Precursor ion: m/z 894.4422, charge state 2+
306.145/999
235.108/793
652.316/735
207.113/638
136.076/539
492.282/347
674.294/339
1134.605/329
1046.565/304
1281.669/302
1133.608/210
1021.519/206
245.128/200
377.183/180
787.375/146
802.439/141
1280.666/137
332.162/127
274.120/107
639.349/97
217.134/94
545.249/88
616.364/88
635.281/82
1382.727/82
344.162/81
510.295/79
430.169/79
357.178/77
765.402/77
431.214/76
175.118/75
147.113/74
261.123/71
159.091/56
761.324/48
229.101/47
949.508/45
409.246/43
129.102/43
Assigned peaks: 147.113 = y1+ +K | 616.364 = y5+ | 802.439 = y6+ +W | 949.508 = y7+ +F | 1046.565 = y8+ +P | 1133.608 = y9+ +S | 1280.666 = y10+ +F | 235.108 = b2+ +AY | 306.145 = b3+ +A | 377.183 = b4+ +A | 129.102 = y1-H2O+ | 207.113 = a2+ | 217.134 = internal PF-CO | 245.128 = internal PF | 274.120 = internal AAM | 332.162 = internal FSP | 357.178 = internal NEI | 430.169 = internal WNE | 545.249 = internal PFWN | 674.294 = internal PFWNE | 787.375 = internal PFWNEI | 136.076 = immonium Y | 159.091 = immonium W
ID: AYAAMFSPFWNEIIK, almost certain, 99%
Modified residues: none | Precursor error: -3.0 ppm | Intensity explained: 66% | Backbone bonds with an ion: 10 of 14 | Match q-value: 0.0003 | Measured neutral mass: 1786.870 Da | Order not fixed by the main ion series: A1-Y2, N11-I14

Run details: The sample under study is from Arabidopsis thaliana. For digestion, trypsin was used. Spectrometer: Q Exactive.